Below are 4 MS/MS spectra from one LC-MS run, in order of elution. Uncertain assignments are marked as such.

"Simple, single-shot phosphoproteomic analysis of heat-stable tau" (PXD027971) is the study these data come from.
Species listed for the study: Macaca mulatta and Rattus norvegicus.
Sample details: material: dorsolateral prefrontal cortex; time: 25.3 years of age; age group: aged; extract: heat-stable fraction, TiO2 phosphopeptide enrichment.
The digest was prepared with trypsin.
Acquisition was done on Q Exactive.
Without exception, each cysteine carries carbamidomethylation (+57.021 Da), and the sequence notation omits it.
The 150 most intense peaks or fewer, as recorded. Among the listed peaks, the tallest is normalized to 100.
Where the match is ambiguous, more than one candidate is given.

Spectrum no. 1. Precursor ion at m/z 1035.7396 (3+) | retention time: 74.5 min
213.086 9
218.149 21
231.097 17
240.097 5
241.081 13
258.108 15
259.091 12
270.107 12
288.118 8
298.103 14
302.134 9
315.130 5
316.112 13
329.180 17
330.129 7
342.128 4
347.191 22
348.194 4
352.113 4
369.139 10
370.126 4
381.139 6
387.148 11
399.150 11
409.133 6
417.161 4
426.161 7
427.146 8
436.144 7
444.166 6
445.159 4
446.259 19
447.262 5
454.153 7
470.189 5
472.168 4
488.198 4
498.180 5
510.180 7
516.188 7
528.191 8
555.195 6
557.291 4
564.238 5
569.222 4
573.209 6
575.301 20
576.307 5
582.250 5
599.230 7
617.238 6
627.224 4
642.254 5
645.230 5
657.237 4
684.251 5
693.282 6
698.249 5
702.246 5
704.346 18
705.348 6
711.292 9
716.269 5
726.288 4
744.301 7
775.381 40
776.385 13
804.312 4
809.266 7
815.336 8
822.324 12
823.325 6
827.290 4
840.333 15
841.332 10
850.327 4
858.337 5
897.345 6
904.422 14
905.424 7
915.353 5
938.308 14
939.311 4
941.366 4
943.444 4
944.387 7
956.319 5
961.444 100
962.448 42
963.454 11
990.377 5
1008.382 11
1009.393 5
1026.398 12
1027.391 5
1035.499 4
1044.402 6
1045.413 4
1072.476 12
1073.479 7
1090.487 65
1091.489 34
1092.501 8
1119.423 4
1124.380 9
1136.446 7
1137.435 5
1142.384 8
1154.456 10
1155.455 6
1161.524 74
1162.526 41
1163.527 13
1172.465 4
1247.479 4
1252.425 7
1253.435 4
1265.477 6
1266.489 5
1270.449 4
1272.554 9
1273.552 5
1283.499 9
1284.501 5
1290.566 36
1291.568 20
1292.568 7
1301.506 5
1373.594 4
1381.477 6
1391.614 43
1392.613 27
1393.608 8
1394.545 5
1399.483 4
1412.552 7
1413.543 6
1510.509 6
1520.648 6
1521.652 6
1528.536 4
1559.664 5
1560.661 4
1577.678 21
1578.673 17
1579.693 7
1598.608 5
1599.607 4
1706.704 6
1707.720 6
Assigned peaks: y2 +AK (218.149); y3 +E (347.191); y4 +V (446.259); y5 +E (575.301); y6 +E (704.346); y7 +A (775.381); y8 +E (904.422); y9 +G (961.444); y10 +E (1090.487); y11 +A (1161.524); y12 +E (1290.566); y13 +T (1391.614); y14 +E (1520.648); y15 +G (1577.678); y16 +E (1706.704); b8 (956.319); b10 +GE (1142.384); b11 +Q (1270.449); b12 +E (1399.483); b13 +E (1528.536); y3-H2O (329.180); y5-H2O (557.291); y10-H2O (1072.476); y12-H2O (1272.554); y13-H2O (1373.594); y15-H2O (1559.664); b5-H3PO4 (472.168); b7-H2O (809.266); b8-H3PO4 (858.337); b8-H2O (938.308); b10-H3PO4 (1044.402); b10-H2O (1124.380); b11-H3PO4 (1172.465); b11-H2O (1252.425); b12-H3PO4 (1301.506); b12-H2O (1381.477); b13-H2O (1510.509); int. ET-H2O (213.086); int. ET (231.097); int. EQ-H2O (240.097); int. EE-H2O (241.081); int. EQ (258.108); int. EE (259.091); int. GET-H2O (270.107); int. GET (288.118); int. EEG-H2O (298.103); int. TEA (302.134); int. GEQ (315.130); int. EEG (316.112); int. EAE (330.129); int. EQE-H2O (369.139); int. EQE (387.148); int. EGET (417.161); y3 13C (348.194); y4 13C (447.262); y5 13C (576.307); y6 13C (705.348); y7 13C (776.385); y8 13C (905.424); b8-H2O 13C (939.311); y9 13C (962.448); y9 13C2 (963.454); b10-H3PO4 13C (1045.413); y10-H2O 13C (1073.479); y10 13C (1091.489); y10 13C2 (1092.501); y11 13C (1162.526); y11 13C2 (1163.527); b11-H2O 13C (1253.435); y12-H2O 13C (1273.552); y12 13C (1291.568); y12 13C2 (1292.568); y13 13C (1392.613); y13 13C2 (1393.608); y14 13C (1521.652); y15-H2O 13C (1560.661); y15 13C (1578.673); y16 13C (1707.720)
Suggested sequence: EGSS[+79.9663]EKEEGEQEEGETEAEGEAEEVEAK (about even, 60%); EGS[+79.9663]SEKEEGEQEEGETEAEGEAEEVEAK (about even, 40%)
Too few site-determining ions to place the modification firmly.
From protein: Vimentin (EGK_21230, G8F1E9)
Position in protein: 501-528

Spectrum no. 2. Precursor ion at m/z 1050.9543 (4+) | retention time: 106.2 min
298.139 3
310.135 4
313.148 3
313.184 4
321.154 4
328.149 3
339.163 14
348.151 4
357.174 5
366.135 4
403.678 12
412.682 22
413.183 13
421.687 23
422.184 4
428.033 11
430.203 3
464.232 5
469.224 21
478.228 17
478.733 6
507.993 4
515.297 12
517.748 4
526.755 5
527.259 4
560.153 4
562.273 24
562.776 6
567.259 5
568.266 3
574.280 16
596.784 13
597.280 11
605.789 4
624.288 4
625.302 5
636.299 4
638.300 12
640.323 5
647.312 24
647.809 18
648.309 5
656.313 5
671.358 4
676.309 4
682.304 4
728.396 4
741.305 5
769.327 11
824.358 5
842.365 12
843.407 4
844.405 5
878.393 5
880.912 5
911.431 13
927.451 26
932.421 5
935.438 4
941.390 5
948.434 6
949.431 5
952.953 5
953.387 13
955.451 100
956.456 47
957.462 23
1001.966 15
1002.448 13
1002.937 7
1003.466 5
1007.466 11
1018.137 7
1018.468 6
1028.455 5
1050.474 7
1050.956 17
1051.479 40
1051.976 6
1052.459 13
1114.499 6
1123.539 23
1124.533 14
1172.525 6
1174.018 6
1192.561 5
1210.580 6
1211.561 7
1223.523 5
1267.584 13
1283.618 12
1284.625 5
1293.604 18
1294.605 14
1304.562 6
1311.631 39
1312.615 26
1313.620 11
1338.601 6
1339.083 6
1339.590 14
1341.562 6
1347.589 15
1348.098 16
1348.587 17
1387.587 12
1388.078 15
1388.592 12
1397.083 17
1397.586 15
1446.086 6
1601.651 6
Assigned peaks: y4 (515.297); y5 +S[+79.9663] (682.304); y6 +S (769.327); b4 (430.203); b5 +H (567.259); b8 +SST (842.365); b8++ (421.687); b9 +L (955.451); b9++ (478.228); b10++ +P (526.755); b11 +A (1123.539); b11++ (562.273); b12 +S (1210.580); b12++ (605.789); b13 +T (1311.631); b13++ (656.313); y6-H3PO4 (671.358); y8-H2O (953.387); y24-H3PO4++ (1304.562); b8-H2O (824.358); b8-H2O++ (412.682); b9-H2O++ (469.224); b10-H2O++ (517.748); b12-H2O (1192.561); b12-H2O++ (596.784); b13-H2O (1293.604); b13-H2O++ (647.312); a9 (927.451); a13 (1283.618); int. PSY (348.151); int. PAST (357.174); b8-H2O++ 13C (413.183); b9++ 13C (478.733); b10++ 13C (527.259); b11++ 13C (562.776); b5 13C (568.266); b12-H2O++ 13C (597.280); b13-H2O++ 13C (647.809); b13-H2O++ 13C2 (648.309); b9 13C (956.456); b9 13C2 (957.462); b11 13C (1124.533); a13 13C (1284.625); b13-H2O 13C (1294.605)
Suggested sequence: SRGEHSSTLPASTPSYTSGTS[+79.9663]PTSLSSLEEDSDSS[+79.9663]PSRR (less likely, 30%); SRGEHSSTLPASTPS[+79.9663]YTSGTSPTSLSSLEEDSDSS[+79.9663]PSRR (less likely, 10%); SRGEHSSTLPASTPSYTS[+79.9663]GTSPTSLSSLEEDSDSS[+79.9663]PSRR (less likely, 10%); SRGEHSSTLPASTPSYT[+79.9663]SGTSPTSLSSLEEDSDSS[+79.9663]PSRR (less likely, 5%)
Too few site-determining ions to place the modification firmly.

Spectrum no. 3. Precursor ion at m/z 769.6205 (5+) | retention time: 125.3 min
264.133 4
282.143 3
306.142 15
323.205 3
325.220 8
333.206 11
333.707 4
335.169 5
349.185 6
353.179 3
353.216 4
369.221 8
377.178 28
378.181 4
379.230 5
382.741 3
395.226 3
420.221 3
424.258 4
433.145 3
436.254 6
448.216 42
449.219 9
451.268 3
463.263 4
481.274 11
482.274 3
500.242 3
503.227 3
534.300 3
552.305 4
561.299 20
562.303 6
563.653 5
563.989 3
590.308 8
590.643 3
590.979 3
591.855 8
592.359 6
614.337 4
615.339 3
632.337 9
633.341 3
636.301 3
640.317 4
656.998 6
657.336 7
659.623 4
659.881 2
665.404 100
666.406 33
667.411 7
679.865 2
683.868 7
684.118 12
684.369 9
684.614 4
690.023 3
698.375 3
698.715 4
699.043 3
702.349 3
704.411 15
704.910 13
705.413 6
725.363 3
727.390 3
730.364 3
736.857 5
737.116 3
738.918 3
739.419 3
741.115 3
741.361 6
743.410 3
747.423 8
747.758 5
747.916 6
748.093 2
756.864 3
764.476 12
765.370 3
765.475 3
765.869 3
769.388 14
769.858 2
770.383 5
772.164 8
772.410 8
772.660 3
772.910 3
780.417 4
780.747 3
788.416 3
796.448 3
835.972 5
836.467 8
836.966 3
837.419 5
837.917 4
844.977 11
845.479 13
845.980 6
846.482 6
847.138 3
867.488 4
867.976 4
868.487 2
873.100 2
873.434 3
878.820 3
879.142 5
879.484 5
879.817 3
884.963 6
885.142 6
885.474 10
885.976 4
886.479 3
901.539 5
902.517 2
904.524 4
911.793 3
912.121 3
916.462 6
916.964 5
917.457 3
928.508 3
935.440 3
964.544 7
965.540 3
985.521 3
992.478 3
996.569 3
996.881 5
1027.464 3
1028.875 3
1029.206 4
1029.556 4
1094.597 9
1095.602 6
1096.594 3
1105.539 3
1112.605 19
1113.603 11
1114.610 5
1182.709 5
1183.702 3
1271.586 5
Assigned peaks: y3 +PPR (369.221); y6 +PAK (665.404); y6++ (333.206); y7 +V (764.476); y7++ (382.741); y8 +H (901.539); y8++ (451.268); y11 +PAL (1182.709); y11++ (591.855); y14++ +PGA (704.411); y17++ +PPS[+79.9663] (884.963); y17+++ (590.308); y20+++ +PVK (698.375); y21+++ +S (727.390); y26+++ (879.142); y31+++ (1028.875); b3 +[-17.0265]-QPP (306.142); b4 +A (377.178); b5 +A (448.216); b6 +L (561.299); b7 +A (632.337); b12 (1112.605); y15-H3PO4++ (738.918); y17-H3PO4++ (835.972); b8-NH3 (743.410); b12-H2O (1094.597); b22-H2O++ (1029.556); a4 (349.185); a5 (420.221); int. PPS-H2O (264.133); int. PPS (282.143); int. KPP (323.205); int. PVK (325.220); int. PPGT (353.179); int. PAAL (353.216); int. PPSL (395.226); y6++ 13C (333.707); b4 13C (378.181); b5 13C (449.219); b6 13C (562.303); y17+++ 13C (590.643); y17+++ 13C2 (590.979); y11++ 13C (592.359); b7 13C (633.341); y6 13C (666.406); y6 13C2 (667.411); y20+++ 13C (698.715); y20+++ 13C2 (699.043); y14++ 13C (704.910); y14++ 13C2 (705.413); y15-H3PO4++ 13C (739.419); y7 13C (765.475); y17-H3PO4++ 13C (836.467); y17-H3PO4++ 13C2 (836.966); y26+++ 13C (879.484); y26+++ 13C2 (879.817); y31+++ 13C (1029.206); b12-H2O 13C (1095.602); b12 13C (1113.603); b12 13C2 (1114.610)
Suggested sequence: [-17.0265]-QPPAALAKPPGTPPSLGTSPVKPPS[+79.9663]PGAPALHVPAKPPR (more likely than not, 75%); [-17.0265]-QPPAALAKPPGTPPSLGTS[+79.9663]PVKPPSPGAPALHVPAKPPR (less likely, 10%)
Too few site-determining ions to place the modification firmly.
From protein: Caskin-1 (CASKIN1, F6QHA2)
Position in protein: 1306-1344

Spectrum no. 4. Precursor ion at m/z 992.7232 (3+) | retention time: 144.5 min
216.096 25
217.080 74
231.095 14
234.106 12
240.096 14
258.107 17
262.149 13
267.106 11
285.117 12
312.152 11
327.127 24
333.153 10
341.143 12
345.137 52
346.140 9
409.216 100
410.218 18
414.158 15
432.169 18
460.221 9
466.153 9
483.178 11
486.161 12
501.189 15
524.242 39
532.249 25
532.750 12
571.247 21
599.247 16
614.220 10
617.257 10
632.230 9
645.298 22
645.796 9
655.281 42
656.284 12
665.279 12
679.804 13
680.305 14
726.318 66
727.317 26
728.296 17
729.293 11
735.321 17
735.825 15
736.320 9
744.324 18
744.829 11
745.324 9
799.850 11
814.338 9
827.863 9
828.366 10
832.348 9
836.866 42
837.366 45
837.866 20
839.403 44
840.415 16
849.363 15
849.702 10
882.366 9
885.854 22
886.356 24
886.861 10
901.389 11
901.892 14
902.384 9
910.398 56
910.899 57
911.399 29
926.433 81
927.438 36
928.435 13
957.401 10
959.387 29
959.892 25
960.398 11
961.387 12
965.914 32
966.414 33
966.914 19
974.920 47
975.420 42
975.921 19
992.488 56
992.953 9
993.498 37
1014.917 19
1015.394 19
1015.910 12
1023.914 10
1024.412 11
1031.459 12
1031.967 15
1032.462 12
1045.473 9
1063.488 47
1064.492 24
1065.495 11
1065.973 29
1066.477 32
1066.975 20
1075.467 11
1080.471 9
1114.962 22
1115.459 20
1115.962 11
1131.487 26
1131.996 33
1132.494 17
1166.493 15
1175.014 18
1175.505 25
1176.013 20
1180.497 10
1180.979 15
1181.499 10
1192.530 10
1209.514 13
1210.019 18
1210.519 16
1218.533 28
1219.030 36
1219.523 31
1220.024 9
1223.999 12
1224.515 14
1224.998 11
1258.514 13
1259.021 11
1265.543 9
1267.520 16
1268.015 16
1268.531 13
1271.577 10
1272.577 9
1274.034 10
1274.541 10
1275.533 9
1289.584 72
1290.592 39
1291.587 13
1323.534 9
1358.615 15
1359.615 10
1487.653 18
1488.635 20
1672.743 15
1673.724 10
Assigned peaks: y2 +SR (262.149); y3 +F (409.216); y4 +D (524.242); y5 +M (655.281); y6 +A (726.318); y7 +L (839.403); y8 +S (926.433); y9 +H (1063.488); y9++ (532.249); y10 +E (1192.530); y11 +P (1289.584); y11++ (645.298); y15++ (885.854); y16++ +F (959.387); y17++ +E (1023.914); b2 +SE (217.080); b3 +Q (345.137); b4 +S (432.169); y9-H2O (1045.473); y11-H2O (1271.577); y12-H3PO4 (1358.615); y12-H3PO4++ (679.804); y13-H3PO4 (1487.653); y13-H3PO4++ (744.324); y15-H3PO4++ (836.866); y16-H3PO4++ (910.398); y17-H3PO4++ (974.920); y17-NH3++ (1015.394); y18-H3PO4++ (1031.459); y19-H3PO4++ (1114.962); y21-H3PO4++ (1223.999); y22-H3PO4++ (1267.520); b3-H2O (327.127); b4-H2O (414.158); b5-H2O (501.189); b6-H2O (632.230); b8-H3PO4 (832.348); b9-H3PO4 (961.387); int. QS (216.096); int. EQ-H2O (240.096); int. EQ (258.107); int. EH (267.106); int. FGQ (333.153); b3 13C (346.140); y3 13C (410.218); y9++ 13C (532.750); y11++ 13C (645.796); y5 13C (656.284); y12-H3PO4++ 13C (680.305); y6 13C (727.317); y13-H3PO4++ 13C (744.829); y13-H3PO4++ 13C2 (745.324); y15-H3PO4++ 13C (837.366); y15-H3PO4++ 13C2 (837.866); y15++ 13C (886.356); y15++ 13C2 (886.861); y16-H3PO4++ 13C (910.899); y16-H3PO4++ 13C2 (911.399); y8 13C (927.438); y8 13C2 (928.435); y16++ 13C (959.892); y16++ 13C2 (960.398); y17-H3PO4++ 13C (975.420); y17-H3PO4++ 13C2 (975.921); y17++ 13C (1024.412); y18-H3PO4++ 13C (1031.967); y18-H3PO4++ 13C2 (1032.462); y9 13C (1064.492); y9 13C2 (1065.495); y19-H3PO4++ 13C (1115.459); y19-H3PO4++ 13C2 (1115.962); y22-H3PO4++ 13C (1268.015); y11-H2O 13C (1272.577); y11 13C (1290.592); y11 13C2 (1291.587); y12-H3PO4 13C (1359.615)
Suggested sequence: SEQSSMS[+79.9663]IEFGQES[+79.9663]PEHSLAMDFSR (almost certain, 99%)
Mass error: +2.9 ppm
Share of listed intensity explained: 61%
Cleavages seen: 16 of 24
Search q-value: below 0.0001